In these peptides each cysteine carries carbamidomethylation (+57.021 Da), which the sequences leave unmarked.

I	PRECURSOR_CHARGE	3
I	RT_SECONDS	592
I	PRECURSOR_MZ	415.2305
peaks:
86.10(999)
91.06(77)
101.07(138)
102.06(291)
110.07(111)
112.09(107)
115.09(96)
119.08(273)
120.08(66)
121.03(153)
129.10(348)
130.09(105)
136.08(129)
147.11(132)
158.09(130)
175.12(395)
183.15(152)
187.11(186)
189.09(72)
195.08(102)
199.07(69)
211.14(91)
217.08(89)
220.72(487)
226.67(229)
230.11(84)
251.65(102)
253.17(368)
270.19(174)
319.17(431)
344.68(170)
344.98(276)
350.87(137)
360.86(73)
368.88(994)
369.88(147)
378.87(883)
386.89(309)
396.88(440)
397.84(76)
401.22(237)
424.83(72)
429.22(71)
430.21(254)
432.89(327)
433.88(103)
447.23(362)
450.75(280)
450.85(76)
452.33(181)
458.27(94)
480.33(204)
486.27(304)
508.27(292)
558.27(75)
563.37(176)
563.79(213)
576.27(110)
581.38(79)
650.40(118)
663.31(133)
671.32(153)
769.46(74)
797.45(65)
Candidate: LRPITSEQGSR
Match confidence: secure
Alternatives: none close
Modified residues: none | Molecular formula: C51H90N18O18 | Calculated monoisotopic mass: 1242.6680 Da | Precursor mass error: +1.3 ppm | Matched intensity: 35% | Backbone bonds with an ion: 7 of 10 | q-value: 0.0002 | From protein: Cell division control protein 42 (CDC42, P19073) | Protein positions: 134-144 | Observed mass: 1242.670 Da
Assignments: immonium L/I 86.10, immonium Q 101.07, immonium E 102.06, immonium R-NH3 112.09, y1-NH3 158.09, y1 175.12, b2-NH3 253.17, b2 270.19, y3 319.17, y4-H2O 429.22, y4-NH3 430.21, y4 447.23, a4 452.33, b4 480.33, b5-H2O 563.37, y5 576.27, b5 581.38, b6-H2O 650.40, y6 663.31, a7 769.46, b7 797.45

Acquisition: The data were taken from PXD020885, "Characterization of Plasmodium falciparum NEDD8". The sample is from Saccharomyces cerevisiae. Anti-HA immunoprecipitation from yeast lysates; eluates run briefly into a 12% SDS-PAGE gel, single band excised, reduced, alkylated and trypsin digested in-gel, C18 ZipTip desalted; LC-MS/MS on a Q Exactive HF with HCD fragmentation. The sample: strain: BY4741; material: anti-HA immunoprecipitate of cell lysate; genotype: rub1 deletion expressing HA-tagged P. falciparum NEDD8; treatment: anti-HA immunoprecipitation; medium: YPD; extract: in-gel tryptic digest. Digestion of the proteins employed trypsin. Instrument: Q Exactive HF; fragmentation: HCD.